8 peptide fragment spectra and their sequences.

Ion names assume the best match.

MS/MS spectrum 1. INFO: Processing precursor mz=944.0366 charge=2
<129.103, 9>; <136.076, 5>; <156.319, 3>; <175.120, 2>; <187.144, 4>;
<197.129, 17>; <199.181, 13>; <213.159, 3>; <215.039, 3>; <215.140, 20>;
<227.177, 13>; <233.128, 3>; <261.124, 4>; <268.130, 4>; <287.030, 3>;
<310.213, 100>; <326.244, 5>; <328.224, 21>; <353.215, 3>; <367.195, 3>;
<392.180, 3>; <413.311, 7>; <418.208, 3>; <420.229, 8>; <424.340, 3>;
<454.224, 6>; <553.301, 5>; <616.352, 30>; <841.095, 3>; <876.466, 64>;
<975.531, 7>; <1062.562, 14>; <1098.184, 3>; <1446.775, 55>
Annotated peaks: 310.21 (b3-H2O) | 876.47 (y7) | 1446.78 (y13) | 616.35 (y5) | 328.22 (b3) | 215.14 (b2) | 197.13 (b2-H2O) | 1062.56 (y9) | 227.18 (internal LL) | 199.18 (internal LL-CO) | 129.10 (y1-H2O) | 420.23 (y3) | 975.53 (y8) | 136.08 (imm(Y)) | 187.14 (a2) | 261.12 (internal PY) | 233.13 (internal PY-CO)
Ranking:
#1 LTLLPSTVSVPYPVC[+71.0371]VK, 90%
Protein's organism: Bacillus subtilis

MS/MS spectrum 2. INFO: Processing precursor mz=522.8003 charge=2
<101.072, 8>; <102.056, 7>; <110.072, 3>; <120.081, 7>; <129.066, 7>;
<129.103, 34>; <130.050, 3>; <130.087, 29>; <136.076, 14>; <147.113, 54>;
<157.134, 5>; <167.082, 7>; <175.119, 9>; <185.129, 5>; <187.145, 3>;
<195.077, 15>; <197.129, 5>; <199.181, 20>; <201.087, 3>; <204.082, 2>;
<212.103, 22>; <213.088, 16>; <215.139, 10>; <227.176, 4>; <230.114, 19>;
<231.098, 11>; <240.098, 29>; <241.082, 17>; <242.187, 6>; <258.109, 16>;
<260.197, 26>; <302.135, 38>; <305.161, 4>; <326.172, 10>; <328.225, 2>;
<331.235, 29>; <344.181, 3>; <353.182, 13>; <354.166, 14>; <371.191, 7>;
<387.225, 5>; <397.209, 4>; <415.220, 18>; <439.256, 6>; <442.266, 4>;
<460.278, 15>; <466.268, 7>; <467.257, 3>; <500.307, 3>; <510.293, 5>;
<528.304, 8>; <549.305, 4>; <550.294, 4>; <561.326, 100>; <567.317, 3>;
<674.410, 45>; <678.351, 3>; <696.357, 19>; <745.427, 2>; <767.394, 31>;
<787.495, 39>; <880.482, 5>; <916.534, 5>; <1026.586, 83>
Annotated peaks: 561.33 (y5) | 147.11 (y1) | 674.41 (y6) | 787.50 (y7) | 302.14 (internal TEA) | 129.10 (y1-H2O) | 767.39 (b7-H2O) | 130.09 (y1-NH3) | 331.24 (y3) | 240.10 (b2-H2O) | 260.20 (y2) | 199.18 (internal LI-CO) | 696.36 (b6-H2O) | 230.11 (a2) | 415.22 (internal ITEA) | 241.08 (b2-NH3) | 258.11 (b2) | 213.09 (internal TE-H2O) | 460.28 (y4) | 354.17 (b3-NH3) | 353.18 (b3-H2O) | 231.10 (internal TE) | 326.17 (internal ITE-H2O) | 215.14 (internal IT) | 101.07 (a1) | 466.27 (b4-H2O) | 102.06 (imm(E)) | 371.19 (b3) | 242.19 (y2-H2O) | 880.48 (b8-H2O) | 157.13 (internal AL-CO) | 916.53 (y8) | 185.13 (internal AL) | 197.13 (internal IT-H2O) | 227.18 (internal LI) | 442.27 (y4-H2O) | 567.32 (b5-H2O) | 344.18 (internal ITE) | 187.15 (internal IT-CO) | 201.09 (internal EA) | 328.23 (internal LIT)
Ranking:
#1 QELITEALK, 99%
Modified residues: none; Theoretical neutral mass: 1043.5863 Da

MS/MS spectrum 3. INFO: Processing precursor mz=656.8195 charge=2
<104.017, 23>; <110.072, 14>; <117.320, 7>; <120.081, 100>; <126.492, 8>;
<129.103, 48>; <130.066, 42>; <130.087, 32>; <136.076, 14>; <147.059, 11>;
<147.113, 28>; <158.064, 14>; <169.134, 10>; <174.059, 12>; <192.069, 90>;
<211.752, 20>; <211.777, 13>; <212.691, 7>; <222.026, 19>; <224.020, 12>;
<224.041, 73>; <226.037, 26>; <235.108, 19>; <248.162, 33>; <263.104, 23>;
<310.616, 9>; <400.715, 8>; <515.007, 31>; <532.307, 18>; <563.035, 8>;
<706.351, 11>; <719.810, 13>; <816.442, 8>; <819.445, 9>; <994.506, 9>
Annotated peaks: 120.08 (imm(F)) | 129.10 (y1-H2O) | 248.16 (y2) | 130.09 (y1-NH3) | 147.11 (y1) | 263.10 (b2) | 235.11 (a2) | 532.31 (y5) | 110.07 (imm(H)) | 816.44 (y7)
Ranking:
#1 FDFSHFGQVTK, 99%
Modified residues: none; Theoretical neutral mass: 1311.6248 Da; Protein's organism: Bacillus subtilis

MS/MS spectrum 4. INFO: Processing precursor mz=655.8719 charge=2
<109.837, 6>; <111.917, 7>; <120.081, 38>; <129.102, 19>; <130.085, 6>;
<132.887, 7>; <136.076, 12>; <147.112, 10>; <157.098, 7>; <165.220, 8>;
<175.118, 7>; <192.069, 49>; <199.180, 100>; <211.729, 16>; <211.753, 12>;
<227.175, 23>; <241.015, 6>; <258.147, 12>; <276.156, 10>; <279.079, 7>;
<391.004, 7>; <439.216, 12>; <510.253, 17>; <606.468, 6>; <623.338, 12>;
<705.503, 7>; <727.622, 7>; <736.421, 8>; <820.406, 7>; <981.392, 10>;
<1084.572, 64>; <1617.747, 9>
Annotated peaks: 199.18 (a2) | 1084.57 (y9) | 120.08 (imm(F)) | 227.18 (b2) | 129.10 (y1-H2O) | 510.25 (y4) | 136.08 (imm(Y)) | 439.22 (y3) | 623.34 (y5) | 258.15 (y2-H2O) | 276.16 (y2) | 147.11 (y1) | 736.42 (y6) | 130.09 (y1-NH3)
Ranking:
#1 LISNFLLAYEK, 99%
Modified residues: none; Theoretical neutral mass: 1309.7282 Da; Protein's organism: Bacillus subtilis

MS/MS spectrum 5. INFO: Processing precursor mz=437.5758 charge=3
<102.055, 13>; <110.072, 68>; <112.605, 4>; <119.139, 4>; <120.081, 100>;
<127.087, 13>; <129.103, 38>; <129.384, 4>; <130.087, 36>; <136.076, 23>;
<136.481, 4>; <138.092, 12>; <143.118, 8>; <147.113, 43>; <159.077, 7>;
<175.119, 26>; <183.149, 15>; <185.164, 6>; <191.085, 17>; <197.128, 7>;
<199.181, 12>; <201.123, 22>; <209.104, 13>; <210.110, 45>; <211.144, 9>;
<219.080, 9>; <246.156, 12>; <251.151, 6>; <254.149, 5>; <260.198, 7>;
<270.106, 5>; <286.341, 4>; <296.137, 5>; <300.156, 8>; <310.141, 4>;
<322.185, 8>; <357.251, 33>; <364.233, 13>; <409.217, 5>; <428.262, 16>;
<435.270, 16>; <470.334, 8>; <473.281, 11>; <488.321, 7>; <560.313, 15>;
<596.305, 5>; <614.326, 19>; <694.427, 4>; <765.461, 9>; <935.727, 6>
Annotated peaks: 110.07 (imm(H)) | 147.11 (y1) | 129.10 (y1-H2O) | 130.09 (y1-NH3) | 357.25 (y3) | 191.09 (a2) | 219.08 (b2) | 765.46 (y7) | 470.33 (y4) | 300.16 (internal ADI) | 260.20 (y2) | 409.22 (internal ASHL) | 296.14 (internal ASH) | 694.43 (y6)
Ranking:
#1 M[+15.9949]ADIVASHLPLK, 99%
Modified residues: oxidation on M1; Theoretical neutral mass: 1309.7064 Da; Protein's organism: Bacillus subtilis

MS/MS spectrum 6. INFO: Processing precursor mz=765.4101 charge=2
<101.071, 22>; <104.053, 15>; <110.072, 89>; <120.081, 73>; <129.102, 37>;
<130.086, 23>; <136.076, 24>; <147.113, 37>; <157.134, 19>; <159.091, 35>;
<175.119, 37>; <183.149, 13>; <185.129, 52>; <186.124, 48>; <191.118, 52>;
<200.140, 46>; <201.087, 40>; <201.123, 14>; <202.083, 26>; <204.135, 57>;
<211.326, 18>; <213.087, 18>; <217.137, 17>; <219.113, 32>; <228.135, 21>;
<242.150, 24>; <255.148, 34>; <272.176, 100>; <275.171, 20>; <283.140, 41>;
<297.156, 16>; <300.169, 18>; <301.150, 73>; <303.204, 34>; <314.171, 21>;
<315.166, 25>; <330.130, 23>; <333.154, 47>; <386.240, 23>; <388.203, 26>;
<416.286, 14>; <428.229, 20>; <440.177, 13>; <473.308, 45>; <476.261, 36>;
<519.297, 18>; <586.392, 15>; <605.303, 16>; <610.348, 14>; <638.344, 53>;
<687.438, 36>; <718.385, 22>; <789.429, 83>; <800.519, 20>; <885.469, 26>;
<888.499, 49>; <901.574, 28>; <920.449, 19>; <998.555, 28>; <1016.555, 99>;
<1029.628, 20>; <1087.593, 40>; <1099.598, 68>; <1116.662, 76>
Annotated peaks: 1016.56 (y10) | 789.43 (y7) | 185.13 (b2) | 888.50 (y8) | 1087.59 (y11) | 175.12 (y1) | 998.56 (y10-H2O) | 242.15 (internal AVA) | 330.13 (internal AEE) | 718.39 (y6) | 314.17 (b3) | 228.14 (internal GAV) | 157.13 (a2) | 104.05 (imm(M))
Ranking:
#1 IAEEAGAVAVMALER, 90%
Modified residues: none; Theoretical neutral mass: 1528.7919 Da

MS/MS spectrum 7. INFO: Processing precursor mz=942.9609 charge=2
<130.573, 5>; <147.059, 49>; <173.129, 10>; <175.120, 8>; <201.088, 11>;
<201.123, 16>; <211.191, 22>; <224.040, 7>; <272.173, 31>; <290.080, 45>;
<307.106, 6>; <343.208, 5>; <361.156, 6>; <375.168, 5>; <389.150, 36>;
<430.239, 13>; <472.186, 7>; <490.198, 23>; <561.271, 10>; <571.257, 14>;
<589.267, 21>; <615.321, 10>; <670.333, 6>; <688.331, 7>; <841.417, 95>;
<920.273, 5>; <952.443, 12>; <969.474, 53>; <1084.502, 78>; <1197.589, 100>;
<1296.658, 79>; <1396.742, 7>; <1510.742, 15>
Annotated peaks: 1197.59 (y11) | 841.42 (y8) | 1296.66 (y12) | 1084.50 (y10) | 969.47 (y9) | 290.08 (internal C[+71.0371]D) | 389.15 (internal C[+71.0371]DV) | 272.17 (y2) | 490.20 (b4) | 589.27 (b5) | 201.12 (b2) | 1510.74 (y14) | 571.26 (b5-H2O) | 430.24 (y4) | 952.44 (y9-NH3) | 615.32 (y6) | 561.27 (a5) | 173.13 (a2) | 175.12 (y1) | 472.19 (b4-H2O) | 688.33 (b6) | 670.33 (b6-H2O) | 343.21 (y3) | 375.17 (b3)
Ranking:
#1 SLC[+71.0371]DVVLDQPENASAPR, 90%
Protein's organism: Bacillus subtilis

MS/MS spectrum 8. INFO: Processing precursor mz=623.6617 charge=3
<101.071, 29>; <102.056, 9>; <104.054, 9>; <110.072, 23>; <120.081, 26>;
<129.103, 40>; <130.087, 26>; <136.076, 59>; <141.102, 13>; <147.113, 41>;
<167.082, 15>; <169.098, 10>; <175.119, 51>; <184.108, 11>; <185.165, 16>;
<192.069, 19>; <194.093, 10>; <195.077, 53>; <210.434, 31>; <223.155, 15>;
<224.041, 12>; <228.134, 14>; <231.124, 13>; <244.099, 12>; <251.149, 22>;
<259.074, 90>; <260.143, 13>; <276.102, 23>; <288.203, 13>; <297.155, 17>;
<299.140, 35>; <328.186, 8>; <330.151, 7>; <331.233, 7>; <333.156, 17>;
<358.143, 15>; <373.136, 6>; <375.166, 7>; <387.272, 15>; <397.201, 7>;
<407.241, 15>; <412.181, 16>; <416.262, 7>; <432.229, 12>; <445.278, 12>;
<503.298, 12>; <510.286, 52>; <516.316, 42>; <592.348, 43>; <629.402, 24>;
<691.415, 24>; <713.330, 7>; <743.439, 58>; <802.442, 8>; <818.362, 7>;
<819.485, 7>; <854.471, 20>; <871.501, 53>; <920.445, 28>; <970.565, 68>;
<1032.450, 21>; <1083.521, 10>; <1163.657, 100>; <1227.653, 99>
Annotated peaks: 510.29 (b4) | 592.35 (y5) | 147.11 (y1) | 129.10 (y1-H2O) | 101.07 (imm(Q)) | 130.09 (y1-NH3) | 120.08 (imm(F)) | 691.42 (y6) | 110.07 (imm(H)) | 260.14 (b2) | 445.28 (y4) | 104.05 (imm(M)) | 102.06 (imm(E)) | 802.44 (y7-NH3) | 331.23 (y3) | 397.20 (b3)
Ranking:
#1 MKHLPAQDEQVFNAIK, 99%
Modified residues: none; Theoretical neutral mass: 1867.9615 Da; Protein's organism: Bacillus subtilis

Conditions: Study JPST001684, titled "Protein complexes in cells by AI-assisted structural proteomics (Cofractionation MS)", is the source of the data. Sample from Bacillus subtilis subsp. subtilis str. 168. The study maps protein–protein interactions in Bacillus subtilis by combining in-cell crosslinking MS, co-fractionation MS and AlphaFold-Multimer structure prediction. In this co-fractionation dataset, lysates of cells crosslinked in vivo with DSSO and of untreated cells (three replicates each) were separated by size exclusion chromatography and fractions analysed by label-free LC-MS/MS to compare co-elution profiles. The digesting enzyme was trypsin. Mass spectrometer: Q Exactive.